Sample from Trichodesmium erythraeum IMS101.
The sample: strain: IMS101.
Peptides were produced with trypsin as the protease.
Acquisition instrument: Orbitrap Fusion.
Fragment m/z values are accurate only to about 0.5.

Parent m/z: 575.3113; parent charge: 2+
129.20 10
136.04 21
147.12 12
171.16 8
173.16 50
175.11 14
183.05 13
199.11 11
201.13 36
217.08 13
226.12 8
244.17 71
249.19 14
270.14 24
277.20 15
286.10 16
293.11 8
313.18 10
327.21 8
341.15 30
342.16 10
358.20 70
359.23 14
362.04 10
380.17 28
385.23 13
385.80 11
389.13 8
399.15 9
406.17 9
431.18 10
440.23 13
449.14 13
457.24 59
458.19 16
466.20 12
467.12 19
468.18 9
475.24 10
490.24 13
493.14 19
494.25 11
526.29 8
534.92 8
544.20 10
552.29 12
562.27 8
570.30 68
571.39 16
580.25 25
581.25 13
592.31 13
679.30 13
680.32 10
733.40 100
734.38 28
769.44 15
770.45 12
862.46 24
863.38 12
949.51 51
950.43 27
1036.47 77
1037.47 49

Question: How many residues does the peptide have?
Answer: Number of residues: 10.

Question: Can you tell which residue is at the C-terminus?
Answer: Lysine, i.e. K.

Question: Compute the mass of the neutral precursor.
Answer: Mass (neutral) 1148.608 Da, computed as (m/z − 1.00728) × 2.

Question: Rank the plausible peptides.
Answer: ISSEYIVNPK
Match confidence: confident, 99%

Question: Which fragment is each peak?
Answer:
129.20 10 none
136.04 21 imm Y
147.12 12 y1+
171.16 8 none
173.16 50 a2+
175.11 14 none
183.05 13 b2-H2O+
199.11 11 none
201.13 36 b2+
217.08 13 none
226.12 8 y2-H2O+
244.17 71 y2+
249.19 14 none
270.14 24 b3-H2O+
277.20 15 none
286.10 16 none
293.11 8 none
313.18 10 none
327.21 8 none
341.15 30 y3-NH3+
342.16 10 none
358.20 70 y3+
359.23 14 y3+ 13C
362.04 10 none
380.17 28 none
385.23 13 none
385.80 11 none
389.13 8 a4+
399.15 9 b4-H2O+
406.17 9 none
431.18 10 none
440.23 13 y4-NH3+
449.14 13 none
457.24 59 y4+
458.19 16 y4+ 13C
466.20 12 none
467.12 19 none
468.18 9 none
475.24 10 y8++
490.24 13 none
493.14 19 none
494.25 11 none
526.29 8 none
534.92 8 none
544.20 10 none
552.29 12 none
562.27 8 b5-H2O+
570.30 68 y5+
571.39 16 y5+ 13C
580.25 25 b5+
581.25 13 b5+ 13C
592.31 13 none
679.30 13 none
680.32 10 none
733.40 100 y6+
734.38 28 y6+ 13C
769.44 15 none
770.45 12 none
862.46 24 y7+
863.38 12 y7+ 13C
949.51 51 y8+
950.43 27 y8+ 13C
1036.47 77 y9+
1037.47 49 y9+ 13C

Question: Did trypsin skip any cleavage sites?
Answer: Zero missed sites.

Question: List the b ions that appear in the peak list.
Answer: b2 and b5.

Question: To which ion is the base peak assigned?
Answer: For m/z 733.40, the assignment is y6+: the last 6 residues (YIVNPK), charge 1+.